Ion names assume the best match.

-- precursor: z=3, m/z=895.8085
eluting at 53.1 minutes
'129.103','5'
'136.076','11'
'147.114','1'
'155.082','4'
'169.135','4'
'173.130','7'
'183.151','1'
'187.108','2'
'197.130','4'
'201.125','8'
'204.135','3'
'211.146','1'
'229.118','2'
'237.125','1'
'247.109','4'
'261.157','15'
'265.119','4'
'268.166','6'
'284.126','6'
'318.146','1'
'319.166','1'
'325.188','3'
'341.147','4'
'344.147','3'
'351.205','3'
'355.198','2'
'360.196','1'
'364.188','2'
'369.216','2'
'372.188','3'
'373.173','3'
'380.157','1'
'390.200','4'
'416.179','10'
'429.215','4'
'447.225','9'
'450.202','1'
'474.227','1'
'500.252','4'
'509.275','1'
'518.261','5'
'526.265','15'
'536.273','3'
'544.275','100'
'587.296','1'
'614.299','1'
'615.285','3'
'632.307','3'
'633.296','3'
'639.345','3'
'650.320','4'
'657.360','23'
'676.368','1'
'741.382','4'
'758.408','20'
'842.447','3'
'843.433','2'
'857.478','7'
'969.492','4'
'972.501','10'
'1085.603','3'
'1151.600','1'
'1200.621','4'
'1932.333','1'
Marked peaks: 147.114 [y1] | 204.135 [y2] | 261.157 [y3] | 390.200 [y4] | 447.225 [y5] | 544.275 [y6] | 657.360 [y7] | 758.408 [y8] | 857.478 [y9] | 972.501 [y10] | 1200.621 [y12] | 201.125 [b2] | 364.188 [b3] | 536.273 [b5] | 650.320 [b6] | 129.103 [y1-H2O] | 187.108 [y2-NH3] | 372.188 [y4-H2O] | 373.173 [y4-NH3] | 429.215 [y5-H2O] | 526.265 [y6-H2O] | 639.345 [y7-H2O] | 741.382 [y8-NH3] | 518.261 [b5-H2O] | 632.307 [b6-H2O] | 633.296 [b6-NH3] | 842.447 [b8-H2O] | 843.433 [b8-NH3] | 173.130 [a2] | 155.082 [int PG] | 169.135 [int PV-CO] | 183.151 [int PL-CO] | 197.130 [int PV] | 211.146 [int PL] | 229.118 [int DL] | 237.125 [int YT-CO] | 247.109 [int YT-H2O] | 265.119 [int YT] | 268.166 [int PVA] | 284.126 [int PGE] | 325.188 [int NPL] | 341.147 [int PGEG] | 344.147 [int DLD] | 369.216 [int PVAT] | 450.202 [int YTAN] | 136.076 [immonium Y]
Putative IDs:
- SLYTANPLPVATTGVDLDVTLPGEGGK - almost certain
Calculated mass: 2684.3909 Da; Precursor mass error: +4.8 ppm; Share of listed intensity explained: 89%; Bonds covered: 15 of 26; From protein: Protein argonaute-3 (AGO3, Q9H9G7); Protein's organism: Homo sapiens; Measured neutral mass: 2684.404 Da; Order not shown by the fragments: S1-L2, T4-A5, P7-V15, D16-L17

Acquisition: Species: Homo sapiens. Digested with trypsin. Precursors were fragmented using HCD.